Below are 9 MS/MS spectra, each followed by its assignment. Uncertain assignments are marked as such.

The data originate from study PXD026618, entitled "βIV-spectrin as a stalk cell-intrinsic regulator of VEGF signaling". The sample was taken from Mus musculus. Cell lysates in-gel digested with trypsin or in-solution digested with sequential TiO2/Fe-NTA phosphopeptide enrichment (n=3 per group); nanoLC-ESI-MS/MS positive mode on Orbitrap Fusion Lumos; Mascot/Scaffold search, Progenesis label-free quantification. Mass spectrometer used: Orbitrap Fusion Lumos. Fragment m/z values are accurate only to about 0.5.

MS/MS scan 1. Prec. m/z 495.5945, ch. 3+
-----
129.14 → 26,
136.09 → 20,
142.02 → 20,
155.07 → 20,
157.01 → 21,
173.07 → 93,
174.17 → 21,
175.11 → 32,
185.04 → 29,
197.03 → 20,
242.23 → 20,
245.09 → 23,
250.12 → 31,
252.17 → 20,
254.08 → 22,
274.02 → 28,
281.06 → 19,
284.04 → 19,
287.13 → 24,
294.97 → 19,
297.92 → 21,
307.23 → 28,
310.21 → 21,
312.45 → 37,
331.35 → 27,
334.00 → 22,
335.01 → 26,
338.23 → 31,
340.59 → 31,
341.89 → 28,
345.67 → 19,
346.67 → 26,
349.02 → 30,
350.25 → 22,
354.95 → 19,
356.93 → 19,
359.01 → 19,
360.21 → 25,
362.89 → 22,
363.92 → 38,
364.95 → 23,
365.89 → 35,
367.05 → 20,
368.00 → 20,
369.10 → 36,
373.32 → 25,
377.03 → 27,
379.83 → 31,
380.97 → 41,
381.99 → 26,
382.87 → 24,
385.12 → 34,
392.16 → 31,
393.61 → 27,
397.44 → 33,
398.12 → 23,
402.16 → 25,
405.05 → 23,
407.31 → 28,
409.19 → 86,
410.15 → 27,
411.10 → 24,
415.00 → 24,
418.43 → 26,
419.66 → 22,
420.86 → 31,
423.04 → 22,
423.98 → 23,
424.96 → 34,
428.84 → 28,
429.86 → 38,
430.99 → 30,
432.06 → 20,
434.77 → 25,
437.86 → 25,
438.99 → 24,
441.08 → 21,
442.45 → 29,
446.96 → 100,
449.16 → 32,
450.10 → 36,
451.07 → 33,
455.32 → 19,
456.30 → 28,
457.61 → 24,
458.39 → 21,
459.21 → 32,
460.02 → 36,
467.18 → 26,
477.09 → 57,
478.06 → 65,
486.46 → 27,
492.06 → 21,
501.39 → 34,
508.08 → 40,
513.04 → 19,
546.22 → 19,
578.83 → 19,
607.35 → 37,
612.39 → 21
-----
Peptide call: no confident match

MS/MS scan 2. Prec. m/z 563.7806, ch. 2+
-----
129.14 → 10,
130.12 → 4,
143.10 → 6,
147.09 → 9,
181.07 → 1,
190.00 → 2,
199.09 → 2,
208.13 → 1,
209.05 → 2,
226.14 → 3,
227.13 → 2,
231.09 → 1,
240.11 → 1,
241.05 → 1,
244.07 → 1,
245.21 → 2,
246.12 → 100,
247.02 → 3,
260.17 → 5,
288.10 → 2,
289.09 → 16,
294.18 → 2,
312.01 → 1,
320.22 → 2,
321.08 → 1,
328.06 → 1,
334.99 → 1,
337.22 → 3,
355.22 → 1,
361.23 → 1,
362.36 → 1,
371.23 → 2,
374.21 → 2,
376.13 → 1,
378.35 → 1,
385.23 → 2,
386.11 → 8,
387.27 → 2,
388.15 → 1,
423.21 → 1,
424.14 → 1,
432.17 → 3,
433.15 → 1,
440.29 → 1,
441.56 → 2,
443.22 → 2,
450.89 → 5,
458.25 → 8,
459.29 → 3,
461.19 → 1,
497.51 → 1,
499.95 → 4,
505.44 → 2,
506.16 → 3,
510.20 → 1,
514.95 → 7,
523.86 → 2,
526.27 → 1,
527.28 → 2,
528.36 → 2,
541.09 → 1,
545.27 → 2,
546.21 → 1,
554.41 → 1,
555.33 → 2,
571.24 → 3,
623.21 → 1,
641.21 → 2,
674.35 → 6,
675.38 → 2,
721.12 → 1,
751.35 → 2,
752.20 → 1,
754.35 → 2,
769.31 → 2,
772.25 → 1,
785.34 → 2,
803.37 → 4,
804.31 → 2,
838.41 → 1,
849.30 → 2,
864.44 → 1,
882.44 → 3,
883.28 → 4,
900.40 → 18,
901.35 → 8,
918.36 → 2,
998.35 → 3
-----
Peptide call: KPEFS[Phospho]PTLK
Est. probability: 0.99
Modifications: phosphorylation on S5
Theoretical neutral mass: 1125.5471 Da
Mass error: -0.4 ppm
Explained intensity: 32%
Protein match: Origin recognition complex subunit 6 (Orc6, Q9WUJ8)
Order taken from the database: E3-S5, P6-T7
Matched peaks: 147.09 = y(1) | 260.17 = y(2) | 458.25 = y(4) | 901.35 = y(7) | 998.35 = y(8) | 499.95 = y(8)++ | 226.14 = b(2) | 129.14 = y(1)-H2O | 527.28 = y(5)-H3PO4 | 674.35 = y(6)-H3PO4 | 803.37 = y(7)-H3PO4 | 883.28 = y(7)-H2O | 900.40 = y(8)-H3PO4 | 450.89 = y(8)-H3PO4++ | 209.05 = b(2)-NH3 | 337.22 = b(3)-H2O | 571.24 = b(5)-H3PO4 | 769.31 = b(7)-H3PO4 | 385.23 = b(7)-H3PO4++ | 882.44 = b(8)-H3PO4 | 459.29 = y(4) M+1 | 675.38 = y(6)-H3PO4 M+1 | 804.31 = y(7)-H3PO4 M+1

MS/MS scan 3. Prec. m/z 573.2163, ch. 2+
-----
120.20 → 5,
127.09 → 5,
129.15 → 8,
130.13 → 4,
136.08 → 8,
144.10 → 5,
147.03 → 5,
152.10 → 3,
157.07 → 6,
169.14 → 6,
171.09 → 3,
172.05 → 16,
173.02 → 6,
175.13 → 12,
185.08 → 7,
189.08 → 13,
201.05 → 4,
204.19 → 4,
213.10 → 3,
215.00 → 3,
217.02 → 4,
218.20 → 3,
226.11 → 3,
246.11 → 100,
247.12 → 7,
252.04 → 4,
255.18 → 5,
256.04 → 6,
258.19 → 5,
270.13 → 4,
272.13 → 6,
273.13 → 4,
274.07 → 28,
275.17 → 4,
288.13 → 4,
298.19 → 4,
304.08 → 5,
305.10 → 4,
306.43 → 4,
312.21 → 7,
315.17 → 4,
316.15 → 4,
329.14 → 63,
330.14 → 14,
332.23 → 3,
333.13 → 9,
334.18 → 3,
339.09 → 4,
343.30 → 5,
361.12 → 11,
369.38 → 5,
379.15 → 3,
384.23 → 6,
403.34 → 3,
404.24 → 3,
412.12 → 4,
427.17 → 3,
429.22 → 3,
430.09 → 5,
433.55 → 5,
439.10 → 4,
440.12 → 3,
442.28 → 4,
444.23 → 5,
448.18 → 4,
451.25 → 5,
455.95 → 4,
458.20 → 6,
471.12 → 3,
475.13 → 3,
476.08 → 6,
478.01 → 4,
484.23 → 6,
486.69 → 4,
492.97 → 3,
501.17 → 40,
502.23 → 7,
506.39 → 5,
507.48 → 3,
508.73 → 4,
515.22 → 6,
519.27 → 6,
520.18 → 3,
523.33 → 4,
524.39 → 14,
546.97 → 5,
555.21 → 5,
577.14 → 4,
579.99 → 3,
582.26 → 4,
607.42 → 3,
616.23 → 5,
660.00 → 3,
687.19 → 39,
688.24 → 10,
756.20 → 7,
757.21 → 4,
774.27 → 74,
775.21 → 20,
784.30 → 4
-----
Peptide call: GS[Phospho]FSDAGDGPR
Est. probability: 0.99
Modifications: phosphorylation on S2
Theoretical neutral mass: 1144.4186 Da
Mass error: -0.5 ppm
Explained intensity: 42%
Protein match: Thrombospondin type-1 domain-containing protein 1 (Thsd1, Q9JM61)
Order taken from the database: G1-F3, D5-A6
Matched peaks: 175.13 = y(1) | 272.13 = y(2) | 329.14 = y(3) | 444.23 = y(4) | 501.17 = y(5) | 687.19 = y(7) | 774.27 = y(8) | 157.07 = y(1)-H2O | 427.17 = y(4)-NH3 | 555.21 = y(6)-NH3 | 127.09 = b(2)-H3PO4 | 274.07 = b(3)-H3PO4 | 361.12 = b(4)-H3PO4 | 476.08 = b(5)-H3PO4 | 524.39 = precursor-H3PO4++ | 502.23 = y(5) M+1 | 688.24 = y(7) M+1 | 775.21 = y(8) M+1

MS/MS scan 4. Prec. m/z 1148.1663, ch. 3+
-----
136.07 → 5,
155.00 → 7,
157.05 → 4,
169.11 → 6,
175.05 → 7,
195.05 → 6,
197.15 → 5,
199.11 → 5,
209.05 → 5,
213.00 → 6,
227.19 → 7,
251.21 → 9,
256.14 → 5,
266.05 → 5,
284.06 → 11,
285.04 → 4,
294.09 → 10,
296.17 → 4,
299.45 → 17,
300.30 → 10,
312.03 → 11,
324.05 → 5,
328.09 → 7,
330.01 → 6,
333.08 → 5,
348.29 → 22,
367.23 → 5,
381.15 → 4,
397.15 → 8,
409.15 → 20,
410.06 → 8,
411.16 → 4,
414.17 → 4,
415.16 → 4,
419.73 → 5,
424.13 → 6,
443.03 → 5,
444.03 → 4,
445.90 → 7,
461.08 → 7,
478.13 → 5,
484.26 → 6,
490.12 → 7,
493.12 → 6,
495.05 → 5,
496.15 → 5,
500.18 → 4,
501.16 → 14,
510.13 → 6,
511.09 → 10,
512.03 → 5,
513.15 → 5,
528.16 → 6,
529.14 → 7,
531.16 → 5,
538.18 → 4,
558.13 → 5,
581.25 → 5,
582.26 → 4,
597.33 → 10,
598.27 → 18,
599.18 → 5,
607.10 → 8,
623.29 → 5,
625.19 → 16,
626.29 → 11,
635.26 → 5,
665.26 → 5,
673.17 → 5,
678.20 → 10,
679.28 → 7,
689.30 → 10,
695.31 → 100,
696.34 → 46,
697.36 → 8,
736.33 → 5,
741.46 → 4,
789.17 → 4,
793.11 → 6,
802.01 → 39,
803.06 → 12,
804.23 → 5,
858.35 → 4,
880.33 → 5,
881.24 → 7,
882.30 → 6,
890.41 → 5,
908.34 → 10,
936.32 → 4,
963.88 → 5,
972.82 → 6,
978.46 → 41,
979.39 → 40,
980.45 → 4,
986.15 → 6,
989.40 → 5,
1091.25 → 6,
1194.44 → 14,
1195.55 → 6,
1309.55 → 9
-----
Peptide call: no confident match

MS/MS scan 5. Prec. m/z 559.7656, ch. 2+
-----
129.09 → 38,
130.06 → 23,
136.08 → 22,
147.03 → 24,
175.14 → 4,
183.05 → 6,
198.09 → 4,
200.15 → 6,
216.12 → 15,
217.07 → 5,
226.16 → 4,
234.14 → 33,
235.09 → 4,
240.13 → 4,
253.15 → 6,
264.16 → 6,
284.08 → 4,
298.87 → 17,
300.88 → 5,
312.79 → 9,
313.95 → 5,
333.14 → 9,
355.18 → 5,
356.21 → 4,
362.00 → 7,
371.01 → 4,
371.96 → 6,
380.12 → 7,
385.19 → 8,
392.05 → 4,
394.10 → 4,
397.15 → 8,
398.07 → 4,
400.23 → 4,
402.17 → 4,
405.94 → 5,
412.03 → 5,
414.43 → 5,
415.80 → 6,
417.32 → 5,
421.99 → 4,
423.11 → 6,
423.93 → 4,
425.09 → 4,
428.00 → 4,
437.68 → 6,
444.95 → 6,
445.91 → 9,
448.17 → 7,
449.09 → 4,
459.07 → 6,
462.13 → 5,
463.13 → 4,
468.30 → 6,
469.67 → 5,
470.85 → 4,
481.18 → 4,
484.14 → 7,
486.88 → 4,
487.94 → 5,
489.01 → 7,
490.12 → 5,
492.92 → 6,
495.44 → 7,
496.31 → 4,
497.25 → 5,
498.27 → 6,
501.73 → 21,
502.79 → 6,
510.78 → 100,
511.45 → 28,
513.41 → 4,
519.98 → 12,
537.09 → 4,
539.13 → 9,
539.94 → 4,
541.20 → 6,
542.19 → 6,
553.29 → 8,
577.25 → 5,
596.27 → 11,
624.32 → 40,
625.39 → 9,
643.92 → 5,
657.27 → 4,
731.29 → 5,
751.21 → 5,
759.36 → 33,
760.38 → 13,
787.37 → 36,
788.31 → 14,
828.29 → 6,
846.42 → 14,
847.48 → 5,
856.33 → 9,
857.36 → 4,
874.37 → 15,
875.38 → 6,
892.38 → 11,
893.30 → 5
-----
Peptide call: LRDVS[Phospho]AYSK
Est. probability: 0.90
Modifications: phosphorylation on S5
Theoretical neutral mass: 1117.5169 Da
Mass error: -0.2 ppm
Explained intensity: 41%
Order taken from the database: L1-D3, V4-S5
Matched peaks: 147.03 = y(1) | 234.14 = y(2) | 397.15 = y(3) | 468.30 = y(4) | 385.19 = b(3) | 129.09 = y(1)-H2O | 216.12 = y(2)-H2O | 253.15 = b(2)-NH3 | 553.29 = b(5)-H3PO4 | 624.32 = b(6)-H3PO4 | 312.79 = b(6)-H3PO4++ | 787.37 = b(7)-H3PO4 | 874.37 = b(8)-H3PO4 | 510.78 = precursor-H3PO4++ | 136.08 = immonium Y | 625.39 = b(6)-H3PO4 M+1 | 788.31 = b(7)-H3PO4 M+1 | 875.38 = b(8)-H3PO4 M+1

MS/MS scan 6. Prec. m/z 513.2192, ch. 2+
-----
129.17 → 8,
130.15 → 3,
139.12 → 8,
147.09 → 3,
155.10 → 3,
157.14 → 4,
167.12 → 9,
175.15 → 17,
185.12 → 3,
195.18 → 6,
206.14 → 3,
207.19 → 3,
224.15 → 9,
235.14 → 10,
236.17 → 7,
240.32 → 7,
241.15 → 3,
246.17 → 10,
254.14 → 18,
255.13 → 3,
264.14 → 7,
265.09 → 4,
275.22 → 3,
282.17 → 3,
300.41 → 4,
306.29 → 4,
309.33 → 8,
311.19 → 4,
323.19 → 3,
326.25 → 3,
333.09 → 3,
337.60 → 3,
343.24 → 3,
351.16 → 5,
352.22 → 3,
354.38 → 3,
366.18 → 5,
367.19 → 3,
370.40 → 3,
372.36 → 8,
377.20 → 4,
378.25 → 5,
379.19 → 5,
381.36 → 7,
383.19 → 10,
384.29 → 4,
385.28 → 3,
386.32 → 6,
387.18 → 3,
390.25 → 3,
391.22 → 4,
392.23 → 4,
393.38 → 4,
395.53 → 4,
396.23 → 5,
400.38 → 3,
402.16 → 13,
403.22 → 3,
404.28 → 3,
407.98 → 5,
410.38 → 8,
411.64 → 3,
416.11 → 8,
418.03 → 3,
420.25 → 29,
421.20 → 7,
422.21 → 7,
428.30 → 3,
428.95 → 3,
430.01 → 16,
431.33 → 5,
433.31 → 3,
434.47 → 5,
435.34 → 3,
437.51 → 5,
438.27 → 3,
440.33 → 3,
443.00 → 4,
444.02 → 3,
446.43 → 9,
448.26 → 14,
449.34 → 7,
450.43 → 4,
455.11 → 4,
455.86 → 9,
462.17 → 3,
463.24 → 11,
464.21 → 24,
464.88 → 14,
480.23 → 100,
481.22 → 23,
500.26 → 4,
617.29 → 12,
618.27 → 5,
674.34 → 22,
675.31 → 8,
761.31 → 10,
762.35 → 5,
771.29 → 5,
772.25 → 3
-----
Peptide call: S[Phospho]PSGHPHAR
Est. probability: 0.95
Modifications: phosphorylation on S1
Theoretical neutral mass: 1024.4240 Da
Mass error: -0.1 ppm
Explained intensity: 42%
Protein match: Palladin (Palld, Q9ET54)
Order taken from the database: S1-P2
Matched peaks: 175.15 = y(1) | 246.17 = y(2) | 383.19 = y(3) | 480.23 = y(4) | 617.29 = y(5) | 309.33 = y(5)++ | 674.34 = y(6) | 761.31 = y(7) | 366.18 = y(3)-NH3 | 463.24 = y(4)-NH3 | 167.12 = b(2)-H3PO4 | 254.14 = b(3)-H3PO4 | 311.19 = b(4)-H3PO4 | 448.26 = b(5)-H3PO4 | 464.21 = precursor-H3PO4++ | 481.22 = y(4) M+1 | 618.27 = y(5) M+1 | 675.31 = y(6) M+1

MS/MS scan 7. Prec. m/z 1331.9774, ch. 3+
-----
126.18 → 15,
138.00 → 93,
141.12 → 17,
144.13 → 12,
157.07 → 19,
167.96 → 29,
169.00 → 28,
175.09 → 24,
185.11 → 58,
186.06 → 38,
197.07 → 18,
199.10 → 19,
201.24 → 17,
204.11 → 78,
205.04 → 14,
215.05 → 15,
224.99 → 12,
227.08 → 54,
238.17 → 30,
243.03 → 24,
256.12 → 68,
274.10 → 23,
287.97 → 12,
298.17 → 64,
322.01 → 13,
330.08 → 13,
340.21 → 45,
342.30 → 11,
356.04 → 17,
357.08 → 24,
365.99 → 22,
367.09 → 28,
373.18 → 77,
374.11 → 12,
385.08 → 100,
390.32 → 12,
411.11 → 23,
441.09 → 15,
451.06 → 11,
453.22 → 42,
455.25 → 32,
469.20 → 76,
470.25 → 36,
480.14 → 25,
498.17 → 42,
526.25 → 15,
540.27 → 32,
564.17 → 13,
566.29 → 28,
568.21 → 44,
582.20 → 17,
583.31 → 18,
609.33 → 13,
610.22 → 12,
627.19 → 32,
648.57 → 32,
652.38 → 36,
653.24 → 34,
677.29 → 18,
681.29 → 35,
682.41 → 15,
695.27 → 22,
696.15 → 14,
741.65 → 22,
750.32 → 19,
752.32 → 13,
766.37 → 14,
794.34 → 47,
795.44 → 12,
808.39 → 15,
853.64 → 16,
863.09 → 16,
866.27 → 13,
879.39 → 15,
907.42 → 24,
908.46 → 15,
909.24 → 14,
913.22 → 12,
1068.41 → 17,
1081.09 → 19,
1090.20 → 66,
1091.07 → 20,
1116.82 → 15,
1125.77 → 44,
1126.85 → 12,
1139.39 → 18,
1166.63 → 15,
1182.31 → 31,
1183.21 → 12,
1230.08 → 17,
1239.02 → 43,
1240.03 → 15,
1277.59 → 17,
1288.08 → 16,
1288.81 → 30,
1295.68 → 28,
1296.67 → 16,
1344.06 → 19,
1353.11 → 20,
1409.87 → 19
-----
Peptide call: SPAELEPEPELEVLLAPVEEAGDADEGTVTRPLS[Phospho]PTR
Est. probability: 0.95
Modifications: phosphorylation on S34
Theoretical neutral mass: 3992.9144 Da
Mass error: -1.0 ppm
Explained intensity: 31%
Protein match: RelA-associated inhibitor (Ppp1r13l, Q5I1X5)
Order taken from the database: S1-P2, P7-R31, P35-T36
Matched peaks: 175.09 = y(1) | 373.18 = y(3) | 540.27 = y(4) | 653.24 = y(5) | 750.32 = y(6) | 185.11 = b(2) | 256.12 = b(3) | 385.08 = b(4) | 498.17 = b(5) | 627.19 = b(6) | 652.38 = y(6)-H3PO4 | 808.39 = y(7)-H3PO4 | 455.25 = y(8)-H3PO4++ | 1166.63 = y(11)-H3PO4 | 1295.68 = y(12)-H3PO4 | 367.09 = b(4)-H2O | 480.14 = b(5)-H2O | 357.08 = a(4) | 157.07 = a(2) or y(1)-H2O | 1090.20 = y(21)-H3PO4++ or y(20)++ | 1288.08 = y(24)++ or y(25)-H3PO4++ | 374.11 = y(3) M+1 | 1296.67 = y(12)-H3PO4 M+1

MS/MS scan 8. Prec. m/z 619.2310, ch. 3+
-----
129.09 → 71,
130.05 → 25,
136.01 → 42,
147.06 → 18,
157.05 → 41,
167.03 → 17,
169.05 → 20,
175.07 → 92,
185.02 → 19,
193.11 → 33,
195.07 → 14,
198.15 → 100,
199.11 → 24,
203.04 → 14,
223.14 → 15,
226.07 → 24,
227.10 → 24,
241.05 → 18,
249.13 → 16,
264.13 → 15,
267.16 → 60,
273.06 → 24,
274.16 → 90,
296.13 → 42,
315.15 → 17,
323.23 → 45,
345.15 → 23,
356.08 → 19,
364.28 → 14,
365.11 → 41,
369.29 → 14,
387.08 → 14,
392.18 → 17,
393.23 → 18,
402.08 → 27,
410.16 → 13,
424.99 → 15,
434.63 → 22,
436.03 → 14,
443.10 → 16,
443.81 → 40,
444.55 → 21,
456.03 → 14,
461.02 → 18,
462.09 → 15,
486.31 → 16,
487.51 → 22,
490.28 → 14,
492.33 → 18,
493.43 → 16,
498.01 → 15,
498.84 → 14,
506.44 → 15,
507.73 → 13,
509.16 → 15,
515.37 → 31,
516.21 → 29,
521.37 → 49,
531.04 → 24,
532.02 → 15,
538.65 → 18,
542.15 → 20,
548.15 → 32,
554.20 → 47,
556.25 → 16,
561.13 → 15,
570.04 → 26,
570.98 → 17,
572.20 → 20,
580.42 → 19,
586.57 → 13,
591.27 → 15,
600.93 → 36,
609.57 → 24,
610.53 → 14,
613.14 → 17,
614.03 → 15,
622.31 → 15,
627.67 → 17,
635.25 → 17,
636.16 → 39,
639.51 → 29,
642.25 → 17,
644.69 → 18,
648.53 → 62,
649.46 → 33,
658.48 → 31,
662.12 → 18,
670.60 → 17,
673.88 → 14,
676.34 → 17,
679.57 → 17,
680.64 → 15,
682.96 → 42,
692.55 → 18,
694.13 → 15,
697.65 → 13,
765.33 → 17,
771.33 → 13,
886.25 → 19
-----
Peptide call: S[Phospho]KS[Phospho]PPKSPEEEGAVS[Phospho]S
Est. probability: 0.65
Alternative assignments: S[Phospho]KS[Phospho]PPKSPEEEGAVSS[Phospho] (prob. 0.15); S[Phospho]KS[Phospho]PPKS[Phospho]PEEEGAVSS (prob. 0.05)
The fragments leave the site open.
Protein match: Serine/arginine-rich splicing factor 2 (Srsf2, Q62093)
Matched peaks under the best match: 273.06 = y(2) | 443.10 = y(4) | 296.13 = b(2) | 175.07 = y(2)-H3PO4 | 274.16 = y(3)-H3PO4 | 345.15 = y(4)-H3PO4 | 198.15 = b(2)-H3PO4 | 365.11 = b(3)-H3PO4 | 542.15 = b(4)-H2O | 658.48 = b(12)-H3PO4++ | 648.53 = y(13)-H3PO4++ or y(12)++

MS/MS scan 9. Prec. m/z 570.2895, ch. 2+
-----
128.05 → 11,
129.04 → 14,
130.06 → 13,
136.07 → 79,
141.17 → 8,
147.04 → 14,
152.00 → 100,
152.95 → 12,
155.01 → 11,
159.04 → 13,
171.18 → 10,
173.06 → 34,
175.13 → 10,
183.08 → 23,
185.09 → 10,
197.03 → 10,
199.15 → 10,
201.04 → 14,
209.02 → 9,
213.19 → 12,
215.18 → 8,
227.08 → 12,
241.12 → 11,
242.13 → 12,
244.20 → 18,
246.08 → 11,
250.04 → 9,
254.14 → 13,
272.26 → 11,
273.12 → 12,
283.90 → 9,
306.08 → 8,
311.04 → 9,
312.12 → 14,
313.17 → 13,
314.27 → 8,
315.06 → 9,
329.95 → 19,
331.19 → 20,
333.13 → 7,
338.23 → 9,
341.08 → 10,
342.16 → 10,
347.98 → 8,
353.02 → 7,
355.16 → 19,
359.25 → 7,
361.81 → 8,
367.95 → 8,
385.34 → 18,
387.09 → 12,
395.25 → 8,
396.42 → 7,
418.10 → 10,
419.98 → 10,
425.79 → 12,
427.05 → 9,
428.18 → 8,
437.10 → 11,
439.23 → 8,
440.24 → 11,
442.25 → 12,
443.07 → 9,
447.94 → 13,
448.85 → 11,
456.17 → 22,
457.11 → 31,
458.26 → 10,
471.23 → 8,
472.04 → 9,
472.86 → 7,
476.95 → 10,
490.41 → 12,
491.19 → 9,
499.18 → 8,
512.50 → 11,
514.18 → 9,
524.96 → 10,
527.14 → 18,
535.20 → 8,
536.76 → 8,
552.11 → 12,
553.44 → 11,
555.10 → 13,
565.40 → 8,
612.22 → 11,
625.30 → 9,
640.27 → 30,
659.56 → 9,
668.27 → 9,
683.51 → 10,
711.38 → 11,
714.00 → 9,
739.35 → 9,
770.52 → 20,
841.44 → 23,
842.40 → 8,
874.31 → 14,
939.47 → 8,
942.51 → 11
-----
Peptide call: VTASLLGS[Phospho]PSK
Est. probability: 0.95
Modifications: phosphorylation on S8
Theoretical neutral mass: 1138.5635 Da
Mass error: +0.8 ppm
Explained intensity: 24%
Protein match: Serine/threonine-protein kinase MRCK beta (Cdc42bpb, Q7TT50)
Order taken from the database: V1-T2, G7-S8, P9-S10
Matched peaks: 147.04 = y(1) | 331.19 = y(3) | 555.10 = y(5) | 668.27 = y(6) | 939.47 = y(9) | 201.04 = b(2) | 272.26 = b(3) | 359.25 = b(4) | 129.04 = y(1)-H2O | 457.11 = y(5)-H3PO4 | 770.52 = y(8)-H3PO4 | 841.44 = y(9)-H3PO4 | 942.51 = y(10)-H3PO4 | 183.08 = b(2)-H2O | 254.14 = b(3)-H2O | 341.08 = b(4)-H2O | 711.38 = b(8)-H3PO4 | 173.06 = a(2) | 244.20 = a(3) | 458.26 = y(5)-H3PO4 M+1 | 842.40 = y(9)-H3PO4 M+1